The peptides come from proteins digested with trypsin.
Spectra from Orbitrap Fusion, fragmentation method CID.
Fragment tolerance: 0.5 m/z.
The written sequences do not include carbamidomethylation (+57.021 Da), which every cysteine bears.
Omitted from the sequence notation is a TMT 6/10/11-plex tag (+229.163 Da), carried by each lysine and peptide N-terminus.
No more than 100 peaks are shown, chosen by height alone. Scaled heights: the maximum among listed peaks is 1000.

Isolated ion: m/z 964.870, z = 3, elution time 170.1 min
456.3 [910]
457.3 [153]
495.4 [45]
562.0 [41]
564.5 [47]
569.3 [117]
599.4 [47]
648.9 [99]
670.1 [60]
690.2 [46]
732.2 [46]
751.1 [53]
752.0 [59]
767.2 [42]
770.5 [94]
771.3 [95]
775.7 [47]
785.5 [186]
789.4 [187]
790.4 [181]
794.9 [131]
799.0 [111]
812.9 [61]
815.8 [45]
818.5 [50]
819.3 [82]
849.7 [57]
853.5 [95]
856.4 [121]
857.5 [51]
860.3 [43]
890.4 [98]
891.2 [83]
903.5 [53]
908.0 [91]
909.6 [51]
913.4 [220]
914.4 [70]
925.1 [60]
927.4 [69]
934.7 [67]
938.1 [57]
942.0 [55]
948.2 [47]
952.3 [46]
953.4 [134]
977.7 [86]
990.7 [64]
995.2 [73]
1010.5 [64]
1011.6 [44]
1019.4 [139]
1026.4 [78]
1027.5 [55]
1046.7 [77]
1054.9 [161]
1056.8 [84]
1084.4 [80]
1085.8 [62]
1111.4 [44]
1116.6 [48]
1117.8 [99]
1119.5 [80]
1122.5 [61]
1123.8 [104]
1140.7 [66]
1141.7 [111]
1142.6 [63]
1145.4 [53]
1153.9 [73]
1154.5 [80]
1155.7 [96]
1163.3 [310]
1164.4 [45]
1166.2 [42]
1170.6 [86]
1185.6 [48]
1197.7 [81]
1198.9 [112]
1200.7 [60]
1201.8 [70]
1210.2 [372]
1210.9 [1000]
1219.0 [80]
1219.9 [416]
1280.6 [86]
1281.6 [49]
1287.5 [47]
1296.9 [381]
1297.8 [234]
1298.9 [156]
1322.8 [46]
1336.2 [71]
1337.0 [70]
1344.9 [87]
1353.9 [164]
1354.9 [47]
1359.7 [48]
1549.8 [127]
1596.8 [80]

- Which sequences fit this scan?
  ISFLVTSYGVGPVSTELGADTLPLAR
Confidence: 0.99
Could also be: n/a

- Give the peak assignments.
    456.3 y4
  1296.9 b10
  1210.2 b22-H2O(2+)
  1297.8 b10 13C
  913.4 y9
  789.4 b5
  785.5 y7
  1054.9 b19(2+)
  457.3 y4 13C
  1019.4 b18(2+)
  1549.8 b13
  856.4 y8
  569.3 y5
  799.0 y16(2+)
  890.4 b6
  1155.7 y11
  770.5 y15(2+)
  819.3 b14(2+)
  1197.7 b9
  1596.8 y16
  1219.0 b22(2+)
  1026.4 y10
  914.4 y9 13C
  1140.7 b8
  990.7 b17(2+)
  1122.5 b8-H2O
  1027.5 y10 13C
  857.5 y8 13C
  1359.7 b25(2+)

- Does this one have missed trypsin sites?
  None were missed.

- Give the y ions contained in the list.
  y4, y5, y7, y8, y9, y10, y11, y15 and y16.

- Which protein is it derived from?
  Uncharacterized protein (PAPYR_7754, A0ABQ8UJF6), residues 47 to 72; the same sequence is also encoded elsewhere (other genes: 3).

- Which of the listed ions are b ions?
  b5, b6, b8, b9, b10, b13, b14, b17, b18, b19, b22 and b25.